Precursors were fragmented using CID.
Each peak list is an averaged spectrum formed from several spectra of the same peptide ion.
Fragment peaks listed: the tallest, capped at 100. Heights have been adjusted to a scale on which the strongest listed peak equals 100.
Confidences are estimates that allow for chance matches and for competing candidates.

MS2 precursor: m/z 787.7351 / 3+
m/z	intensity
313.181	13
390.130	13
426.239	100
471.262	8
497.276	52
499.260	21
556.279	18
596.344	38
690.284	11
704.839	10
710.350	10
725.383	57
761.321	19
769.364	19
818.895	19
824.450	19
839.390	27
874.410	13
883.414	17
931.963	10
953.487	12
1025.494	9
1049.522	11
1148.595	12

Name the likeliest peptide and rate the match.
AAVAWGPGEPLVMEEVEVAPPGR
Confidence in the match: secure, 99%

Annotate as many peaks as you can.
313.181,b4
390.130,internal MEE
426.239,y4
471.262,a5
497.276,y5
499.260,b5
556.279,b6
596.344,y6
710.350,b8
725.383,y7
824.450,y8
839.390,b9
931.963,y18^2
953.487,y9
1049.522,b11
1148.595,b12

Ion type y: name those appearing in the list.
y4, y5, y6, y7, y8, y9 and y18.